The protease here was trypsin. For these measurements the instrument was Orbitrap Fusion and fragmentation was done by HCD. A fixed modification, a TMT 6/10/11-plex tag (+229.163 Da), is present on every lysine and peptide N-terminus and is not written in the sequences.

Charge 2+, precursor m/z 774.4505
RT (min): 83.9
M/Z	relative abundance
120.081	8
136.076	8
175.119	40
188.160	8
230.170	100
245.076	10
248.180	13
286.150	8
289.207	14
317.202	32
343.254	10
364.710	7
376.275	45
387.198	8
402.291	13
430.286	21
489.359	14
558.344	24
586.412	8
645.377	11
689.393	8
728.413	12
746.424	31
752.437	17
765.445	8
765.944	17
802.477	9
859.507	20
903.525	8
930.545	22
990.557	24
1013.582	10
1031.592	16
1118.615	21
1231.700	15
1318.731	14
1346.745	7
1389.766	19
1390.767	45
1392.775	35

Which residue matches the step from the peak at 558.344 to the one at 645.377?
A residue mass of 87.032, that of serine (S), matches the observed gap of 87.033.

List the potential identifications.
SLQSTIATLTQR 0.99

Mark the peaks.
175.12 [y1], 230.17 [whole tag], 286.15 [y2-17], 289.21 [a1], 317.20 [b1], 387.20 [y3-17], 402.29 [a2], 430.29 [b2], 558.34 [b3], 645.38 [b4], 689.39 [y6], 728.41 [b5-18], 746.42 [b5], 765.45 [prec-18^2], 765.94 [prec-17^2], 802.48 [y7], 859.51 [b6], 903.53 [y8], 930.55 [b7], 990.56 [y9], 1013.58 [b8-18], 1031.59 [b8], 1118.62 [y10], 1231.70 [y11]

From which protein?
Kinesin-like protein (Klp31E, Q9NGN7), residues 433 to 444.

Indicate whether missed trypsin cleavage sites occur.
It has none.

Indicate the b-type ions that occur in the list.
b1, b2, b3, b4, b5, b6, b7 and b8.

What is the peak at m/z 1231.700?
The peak at m/z 1231.700 belongs to y11, i.e. the last 11 residues (LQSTIATLTQR), charge 1+.